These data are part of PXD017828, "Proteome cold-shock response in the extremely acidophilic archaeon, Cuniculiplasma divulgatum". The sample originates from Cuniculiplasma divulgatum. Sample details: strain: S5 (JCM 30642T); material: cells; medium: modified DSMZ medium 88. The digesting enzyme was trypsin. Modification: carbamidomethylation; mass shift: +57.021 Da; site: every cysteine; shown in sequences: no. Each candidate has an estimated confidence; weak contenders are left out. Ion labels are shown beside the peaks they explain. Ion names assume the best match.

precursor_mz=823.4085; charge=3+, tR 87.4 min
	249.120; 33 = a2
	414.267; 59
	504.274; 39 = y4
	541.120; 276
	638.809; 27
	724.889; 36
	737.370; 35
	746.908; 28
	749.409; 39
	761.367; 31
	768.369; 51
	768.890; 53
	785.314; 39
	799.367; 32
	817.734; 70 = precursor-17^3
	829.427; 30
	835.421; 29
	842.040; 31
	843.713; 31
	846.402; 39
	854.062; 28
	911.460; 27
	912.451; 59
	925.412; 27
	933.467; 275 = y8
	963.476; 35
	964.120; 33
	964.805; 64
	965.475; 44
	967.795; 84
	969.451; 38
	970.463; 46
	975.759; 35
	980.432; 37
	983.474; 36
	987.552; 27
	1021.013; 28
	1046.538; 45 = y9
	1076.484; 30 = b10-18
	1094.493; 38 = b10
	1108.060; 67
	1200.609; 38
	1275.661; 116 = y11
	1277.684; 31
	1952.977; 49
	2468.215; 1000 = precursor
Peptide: EFSSSSELNIVTQISNDLSELR
ID confidence: 0.60
Alternatives: another sequence or form 0.40